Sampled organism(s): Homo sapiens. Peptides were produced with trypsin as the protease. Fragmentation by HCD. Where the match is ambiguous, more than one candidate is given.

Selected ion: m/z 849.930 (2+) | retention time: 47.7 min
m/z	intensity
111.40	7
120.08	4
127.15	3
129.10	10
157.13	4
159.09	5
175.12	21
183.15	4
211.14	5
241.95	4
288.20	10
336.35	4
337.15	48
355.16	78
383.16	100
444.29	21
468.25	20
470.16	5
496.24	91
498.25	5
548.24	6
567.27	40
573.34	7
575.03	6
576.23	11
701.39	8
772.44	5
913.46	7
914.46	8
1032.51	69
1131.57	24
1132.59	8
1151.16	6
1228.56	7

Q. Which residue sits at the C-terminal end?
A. R, arginine.

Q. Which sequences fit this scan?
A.
1. (-17.03)-QDGVLAVTC(+57.02)AQEGVIR: 0.90

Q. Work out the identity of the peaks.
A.
m/z 175.12: y(1)
m/z 288.20: y(2)
m/z 355.16: a(4)
m/z 383.16: b(4)
m/z 444.29: y(4)
m/z 468.25: a(5)
m/z 496.24: b(5)
m/z 567.27: b(6)
m/z 701.39: y(6)
m/z 772.44: y(7)
m/z 914.46: y(8)-H2O

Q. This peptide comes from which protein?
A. Acyl-coenzyme A thioesterase 8 (ACOT8, O14734), residues 294 to 309.

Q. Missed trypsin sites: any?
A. Missed cleavages: none.

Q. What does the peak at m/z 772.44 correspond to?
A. m/z 772.44 = y(7); the last 7 residues (AQEGVIR), charge 1+.

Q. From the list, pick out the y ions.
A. y1, y2, y4, y6 and y7.